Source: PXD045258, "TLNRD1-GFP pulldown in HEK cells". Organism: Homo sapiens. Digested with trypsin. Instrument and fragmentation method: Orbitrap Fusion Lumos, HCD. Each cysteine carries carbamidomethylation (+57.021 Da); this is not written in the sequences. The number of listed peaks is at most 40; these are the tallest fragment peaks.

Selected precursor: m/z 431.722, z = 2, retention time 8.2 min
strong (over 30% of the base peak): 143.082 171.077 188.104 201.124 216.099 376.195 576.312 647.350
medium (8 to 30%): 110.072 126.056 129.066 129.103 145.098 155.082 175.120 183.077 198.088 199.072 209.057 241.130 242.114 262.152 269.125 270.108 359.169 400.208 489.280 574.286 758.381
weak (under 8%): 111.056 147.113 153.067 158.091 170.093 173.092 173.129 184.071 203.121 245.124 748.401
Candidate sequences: {"NTASLNSR": 0.99}
Chemical formula: C33H59N13O14
Monoisotopic mass: 861.4304 Da
Bonds covered: 7 of 7
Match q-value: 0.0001
Source protein: Krev interaction trapped protein 1 (KRIT1, O00522)
Position in protein: 19-26
Protein's organism: Homo sapiens
Residues the ladder does not order: none
Fragment ions: 175.120 is y1+, 262.152 is y2+, 376.195 is y3+, 489.280 is y4+, 576.312 is y5+, 647.350 is y6+, 748.401 is y7+, 216.099 is b2+, 158.091 is y1-NH3+, 245.124 is y2-NH3+, 359.169 is y3-NH3+, 198.088 is b2-H2O+, 199.072 is b2-NH3+, 269.125 is b3-H2O+, 270.108 is b3-NH3+, 188.104 is a2+, 145.098 is int. TA-CO, 155.082 is int. TA-H2O, 173.092 is int. TA, 173.129 is int. SL-CO, 201.124 is int. SL